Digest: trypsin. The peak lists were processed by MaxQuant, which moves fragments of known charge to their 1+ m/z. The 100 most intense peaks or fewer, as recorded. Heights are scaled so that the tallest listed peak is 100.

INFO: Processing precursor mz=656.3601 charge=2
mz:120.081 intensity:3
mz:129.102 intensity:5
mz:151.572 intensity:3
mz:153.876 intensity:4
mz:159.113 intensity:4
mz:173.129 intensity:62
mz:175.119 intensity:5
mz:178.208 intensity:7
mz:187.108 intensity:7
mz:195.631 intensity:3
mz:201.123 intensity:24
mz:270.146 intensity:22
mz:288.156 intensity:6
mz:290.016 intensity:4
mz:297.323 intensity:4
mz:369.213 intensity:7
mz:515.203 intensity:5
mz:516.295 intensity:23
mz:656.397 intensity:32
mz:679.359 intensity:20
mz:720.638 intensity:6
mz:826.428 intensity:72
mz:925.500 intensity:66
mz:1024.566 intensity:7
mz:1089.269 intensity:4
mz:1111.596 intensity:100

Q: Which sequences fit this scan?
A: TVSVVFYPIMR, 99%

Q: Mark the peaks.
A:
175.119	y1+ +R
516.295	y4+ +PIM
679.359	y5+ +Y
826.428	y6+ +F
925.500	y7+ +V
1024.566	y8+ +V
1111.596	y9+ +S
201.123	b2+ +TV
288.156	b3+ +S
270.146	b3-H2O+
369.213	b4-H2O+
173.129	a2+
159.113	internal VS-CO
187.108	internal VS
120.081	F immonium

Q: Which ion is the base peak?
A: The peak at m/z 1111.596 is assigned to y9+, which represents the last 9 residues (SVVFYPIMR), charge 1+.

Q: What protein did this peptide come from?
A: Post-GPI attachment to proteins factor 6-like (LOC113504855, A0A7E5WSJ8, Trichoplusia ni), residues 66 to 76.

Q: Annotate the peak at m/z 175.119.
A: Ion: y1+. m/z: 175.119. Corresponds to the last residue (R), charge 1+.